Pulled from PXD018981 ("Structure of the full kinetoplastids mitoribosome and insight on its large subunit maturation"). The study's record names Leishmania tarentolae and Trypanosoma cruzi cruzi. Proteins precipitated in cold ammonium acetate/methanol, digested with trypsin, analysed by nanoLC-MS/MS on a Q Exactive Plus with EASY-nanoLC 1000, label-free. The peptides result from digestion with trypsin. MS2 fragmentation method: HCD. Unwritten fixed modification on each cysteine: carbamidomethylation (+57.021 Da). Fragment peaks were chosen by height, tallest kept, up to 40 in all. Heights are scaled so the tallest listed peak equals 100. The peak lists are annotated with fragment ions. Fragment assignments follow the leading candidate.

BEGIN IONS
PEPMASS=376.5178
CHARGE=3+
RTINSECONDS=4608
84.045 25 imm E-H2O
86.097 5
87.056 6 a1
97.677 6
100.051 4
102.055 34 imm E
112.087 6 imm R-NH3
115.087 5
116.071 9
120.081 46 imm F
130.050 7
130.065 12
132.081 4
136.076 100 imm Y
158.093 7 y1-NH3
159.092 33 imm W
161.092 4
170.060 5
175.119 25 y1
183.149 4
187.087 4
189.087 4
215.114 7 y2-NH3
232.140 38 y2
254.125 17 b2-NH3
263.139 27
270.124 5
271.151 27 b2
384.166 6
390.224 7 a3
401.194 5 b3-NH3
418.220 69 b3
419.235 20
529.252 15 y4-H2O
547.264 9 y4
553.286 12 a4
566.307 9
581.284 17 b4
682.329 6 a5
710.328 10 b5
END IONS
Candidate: NRFYEWGR - 99%
Modified residues: none
Chemical formula: C52H70N16O13
Precursor mass error: +0.7 ppm
Share of listed intensity explained: 79%
Cleavages seen: 6 of 7
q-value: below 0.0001
Taxon: Leishmania tarentolae
Precursor neutral mass: 1126.532 Da